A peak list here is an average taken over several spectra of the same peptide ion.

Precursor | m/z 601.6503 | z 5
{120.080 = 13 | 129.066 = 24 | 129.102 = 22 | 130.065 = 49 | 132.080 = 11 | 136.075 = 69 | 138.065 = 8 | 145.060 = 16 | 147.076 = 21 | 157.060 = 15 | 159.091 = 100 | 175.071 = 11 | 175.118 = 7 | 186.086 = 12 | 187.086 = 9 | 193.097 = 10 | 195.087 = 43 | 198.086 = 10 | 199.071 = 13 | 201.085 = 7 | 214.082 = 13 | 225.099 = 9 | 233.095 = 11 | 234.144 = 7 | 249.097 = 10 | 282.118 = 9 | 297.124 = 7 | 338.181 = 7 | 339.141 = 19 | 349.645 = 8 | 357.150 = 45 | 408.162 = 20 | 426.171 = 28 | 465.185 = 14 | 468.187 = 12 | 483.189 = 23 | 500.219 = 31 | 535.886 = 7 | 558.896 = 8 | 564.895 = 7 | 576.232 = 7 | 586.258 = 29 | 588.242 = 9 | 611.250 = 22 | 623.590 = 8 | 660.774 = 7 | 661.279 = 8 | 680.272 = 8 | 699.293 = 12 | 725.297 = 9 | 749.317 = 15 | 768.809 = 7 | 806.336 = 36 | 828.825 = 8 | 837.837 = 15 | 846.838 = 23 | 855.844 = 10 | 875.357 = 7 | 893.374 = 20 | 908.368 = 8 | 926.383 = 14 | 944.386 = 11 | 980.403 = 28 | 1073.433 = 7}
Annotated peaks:
y4: 357.15
y6: 586.26
y7: 749.32
y8: 806.34
y9: 893.37
y10: 980.40
y27+++: 908.37
b2: 195.09
b3: 282.12
b4: 339.14
b5: 426.17
b6: 483.19
b7: 611.25
b8++: 349.65
b14++: 660.77
b15++: 725.30
b16++: 768.81
b18++: 855.84
y2-H2O: 145.06
y5-NH3: 468.19
y9-H2O: 875.36
y20-NH3++: 1073.43
b5-H2O: 408.16
b6-H2O: 465.19
b6-H2O++: 233.10
b7-H2O++: 297.12
b8-H2O: 680.27
b18-H2O++: 846.84
internal SS-CO: 147.08
internal SS-H2O: 157.06
internal SS: 175.07
internal GQ: 186.09
imm(F): 120.08
imm(Y): 136.08
imm(W): 159.09
b14++ M+1: 661.28
Peptide candidates:
1. HGSGSGQSSGFGHHESSSWQSSGYTQHGSG (99%)
Mods: none; Calculated monoisotopic mass: 3003.2153 Da; Bonds covered: 17 of 29; Stretches of unproven order: H1-G2, S9-H14, W19-Q20, T25-Q26, H27-G30

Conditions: Organism: Homo sapiens. Fragment ions were generated by HCD.